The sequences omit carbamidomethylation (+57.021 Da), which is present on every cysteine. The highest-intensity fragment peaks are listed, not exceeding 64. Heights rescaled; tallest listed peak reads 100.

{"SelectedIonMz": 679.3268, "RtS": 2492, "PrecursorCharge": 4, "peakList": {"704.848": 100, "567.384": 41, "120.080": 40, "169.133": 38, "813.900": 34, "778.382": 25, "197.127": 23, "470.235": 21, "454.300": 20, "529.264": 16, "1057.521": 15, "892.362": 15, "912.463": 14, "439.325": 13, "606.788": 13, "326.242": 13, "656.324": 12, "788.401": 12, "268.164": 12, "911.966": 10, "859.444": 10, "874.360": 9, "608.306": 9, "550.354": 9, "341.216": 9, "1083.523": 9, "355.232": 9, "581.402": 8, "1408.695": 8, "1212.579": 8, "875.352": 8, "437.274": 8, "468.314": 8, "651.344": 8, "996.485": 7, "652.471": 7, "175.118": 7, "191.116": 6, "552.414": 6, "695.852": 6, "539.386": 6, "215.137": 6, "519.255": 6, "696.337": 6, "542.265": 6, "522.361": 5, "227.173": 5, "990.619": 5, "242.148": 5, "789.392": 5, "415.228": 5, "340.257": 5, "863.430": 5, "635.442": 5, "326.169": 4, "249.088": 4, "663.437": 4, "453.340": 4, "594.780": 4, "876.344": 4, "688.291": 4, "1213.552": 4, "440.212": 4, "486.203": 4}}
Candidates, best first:
* ELNTM[+15.9949]TGEPVAFPVESHAHFESLR [99%]
Modified residues: oxidation on M5; Chemical formula: C119H180N32O39S; Monoisotopic mass: 2713.2806 Da; Mass error: -0.9 ppm; Share of listed intensity explained: 66%; Cleavages seen: 13 of 23; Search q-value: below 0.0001; Order not fixed by the main ion series: E1-E8, F20-L23
Annotated peaks:
* 120.080 = immonium F
* 169.133 = int PV-CO
* 175.118 = y1
* 197.127 = int PV
* 215.137 = a2
* 249.088 = int TM[+15.9949]
* 268.164 = int PVA
* 326.169 = y5 2+
* 440.212 = b4-H2O
* 470.235 = y12 3+
* 519.255 = y13 3+
* 542.265 = y9 2+
* 606.788 = y10 2+
* 608.306 = y16 3+
* 651.344 = y5
* 656.324 = y11 2+
* 688.291 = b6-H2O
* 695.852 = y12-H2O 2+
* 696.337 = y12-NH3 2+
* 704.848 = y12 2+
* 778.382 = y13 2+
* 788.401 = y6
* 813.900 = y14 2+
* 859.444 = y7
* 863.430 = y15 2+
* 874.360 = b8-H2O
* 875.352 = b8-NH3
* 892.362 = b8
* 911.966 = y16 2+
* 912.463 = y16 2+ M+1
* 996.485 = y8
* 1083.523 = y9
* 1212.579 = y10
* 1408.695 = y12

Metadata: This sample is of Caenorhabditis elegans origin. Experimental condition: material: embryos; treatment: heat stress (26 °C); extract: GFP-Trap immunoprecipitation. Cleavage enzyme: trypsin. Spectra were acquired by HCD fragmentation; the instrument was Orbitrap Exploris 480.